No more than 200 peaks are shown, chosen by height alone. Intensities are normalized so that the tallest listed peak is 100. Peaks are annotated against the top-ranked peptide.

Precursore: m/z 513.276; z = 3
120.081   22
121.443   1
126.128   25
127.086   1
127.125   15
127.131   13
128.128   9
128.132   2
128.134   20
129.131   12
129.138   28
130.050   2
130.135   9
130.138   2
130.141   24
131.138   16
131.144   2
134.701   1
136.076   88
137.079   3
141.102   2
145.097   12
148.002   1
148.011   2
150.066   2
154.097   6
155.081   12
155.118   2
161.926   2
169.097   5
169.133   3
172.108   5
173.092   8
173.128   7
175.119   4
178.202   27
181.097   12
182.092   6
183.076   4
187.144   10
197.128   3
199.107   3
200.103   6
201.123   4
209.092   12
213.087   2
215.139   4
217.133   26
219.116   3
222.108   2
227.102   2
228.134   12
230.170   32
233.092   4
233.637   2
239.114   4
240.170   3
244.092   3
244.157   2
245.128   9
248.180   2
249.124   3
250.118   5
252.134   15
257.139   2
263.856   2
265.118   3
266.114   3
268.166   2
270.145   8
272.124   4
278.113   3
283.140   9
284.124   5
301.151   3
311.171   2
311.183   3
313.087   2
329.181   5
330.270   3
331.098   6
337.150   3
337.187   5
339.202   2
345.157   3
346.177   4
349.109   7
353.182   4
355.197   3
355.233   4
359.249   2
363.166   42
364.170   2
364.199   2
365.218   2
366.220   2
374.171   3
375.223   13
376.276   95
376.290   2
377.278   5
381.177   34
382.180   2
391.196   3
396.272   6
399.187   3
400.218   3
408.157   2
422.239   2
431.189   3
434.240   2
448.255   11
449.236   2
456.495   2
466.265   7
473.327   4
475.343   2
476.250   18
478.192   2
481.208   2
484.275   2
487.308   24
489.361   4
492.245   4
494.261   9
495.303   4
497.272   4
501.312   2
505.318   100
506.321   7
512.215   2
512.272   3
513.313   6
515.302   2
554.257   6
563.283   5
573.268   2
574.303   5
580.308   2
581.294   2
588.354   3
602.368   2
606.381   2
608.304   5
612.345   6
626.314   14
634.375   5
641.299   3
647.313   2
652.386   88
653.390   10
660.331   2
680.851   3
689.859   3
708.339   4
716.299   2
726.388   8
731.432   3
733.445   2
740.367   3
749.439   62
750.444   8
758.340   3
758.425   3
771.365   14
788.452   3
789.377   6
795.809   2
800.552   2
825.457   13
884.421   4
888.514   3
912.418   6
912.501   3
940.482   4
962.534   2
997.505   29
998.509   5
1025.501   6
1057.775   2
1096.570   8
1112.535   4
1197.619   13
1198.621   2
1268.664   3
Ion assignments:
376.276 → y1
505.318 → y2
652.386 → y3
749.439 → y4
375.223 → y4^2
912.501 → y5
227.102 → b2
399.187 → b4
626.314 → b6
789.377 → b7
359.249 → y1-NH3
487.308 → y2-H2O
244.157 → y2-H2O^2
634.375 → y3-H2O
731.432 → y4-H2O
209.092 → b2-H2O
381.177 → b4-H2O
494.261 → b5-H2O
608.304 → b6-H2O
771.365 → b7-H2O
199.107 → a2
270.145 → a3
141.102 → internal PA-CO
145.097 → internal AT-CO
155.081 → internal AT-H2O
169.097 → internal PA
173.092 → internal AT
187.144 → internal TI-CO
197.128 → internal TI-H2O
215.139 → internal TI
217.133 → internal PF-CO
228.134 → internal IN
245.128 → internal PF
250.118 → internal NY-CO
278.113 → internal NY
311.171 → internal TIN-H2O
329.181 → internal TIN
374.171 → internal PFE
391.196 → internal INY
400.218 → internal ATIN
492.245 → internal TINY
497.272 → internal PATIN
660.331 → internal PATINY
120.081 → imm. F
136.076 → imm. Y
230.170 → intact tag
126.128 → reporter
127.125 → reporter
127.131 → reporter
128.128 → reporter
128.132 → reporter
128.134 → reporter
129.131 → reporter
129.138 → reporter
130.135 → reporter
130.138 → reporter
130.141 → reporter
131.138 → reporter
131.144 → reporter
137.079 → imm. Y 13C
377.278 → y1 13C
382.180 → b4-H2O 13C
506.321 → y2 13C
653.390 → y3 13C
750.444 → y4 13C
Sequence: EPATINYPFEK[TMT6plex]
Certainty: very high
Modifications: a TMT 6/10/11-plex tag on K11; Formula: C69[13C]4H109N14[15N]O21; Theoretical neutral mass: 1536.8027 Da; Share of listed intensity explained: 65%; Cleavages seen: 7 of 10; Organism: Mus musculus; Order not fixed by the main ion series: E1-P2, A3-T4, I5-N6

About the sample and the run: Species: Mus musculus. Recorded for this sample: run type: fraction series; material: liver; genotype: Hlcs floxed; time: 24 h fasted; tmt mix: eGFP-injected control and iCre-injected Hlcs liver knockout; fraction: 16. Protein cleavage by trypsin. Data were collected with HCD fragmentation on Orbitrap Fusion Lumos.